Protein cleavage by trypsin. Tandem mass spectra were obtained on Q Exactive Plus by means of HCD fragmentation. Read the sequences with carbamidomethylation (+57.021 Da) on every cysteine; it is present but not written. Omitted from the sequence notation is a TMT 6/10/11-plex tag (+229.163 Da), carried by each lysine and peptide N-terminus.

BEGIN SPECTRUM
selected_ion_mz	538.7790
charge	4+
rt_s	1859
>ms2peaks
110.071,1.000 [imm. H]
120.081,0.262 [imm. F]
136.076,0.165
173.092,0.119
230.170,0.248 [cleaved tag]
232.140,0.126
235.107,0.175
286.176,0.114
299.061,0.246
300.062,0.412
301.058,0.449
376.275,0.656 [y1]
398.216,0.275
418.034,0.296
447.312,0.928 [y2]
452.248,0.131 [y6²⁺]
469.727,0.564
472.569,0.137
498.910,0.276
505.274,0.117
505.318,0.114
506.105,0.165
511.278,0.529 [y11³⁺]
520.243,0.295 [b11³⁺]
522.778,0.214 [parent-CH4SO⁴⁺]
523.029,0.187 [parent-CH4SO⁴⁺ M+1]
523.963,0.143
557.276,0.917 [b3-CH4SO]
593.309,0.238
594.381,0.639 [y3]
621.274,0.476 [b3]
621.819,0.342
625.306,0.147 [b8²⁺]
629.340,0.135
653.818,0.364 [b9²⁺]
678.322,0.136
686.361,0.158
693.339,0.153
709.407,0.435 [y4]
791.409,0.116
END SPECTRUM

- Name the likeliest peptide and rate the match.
  M(ox)EDLRPFDGHDFAK - confident

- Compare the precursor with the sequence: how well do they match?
  Error in ppm: +2.1 (calculated m/z 538.7779).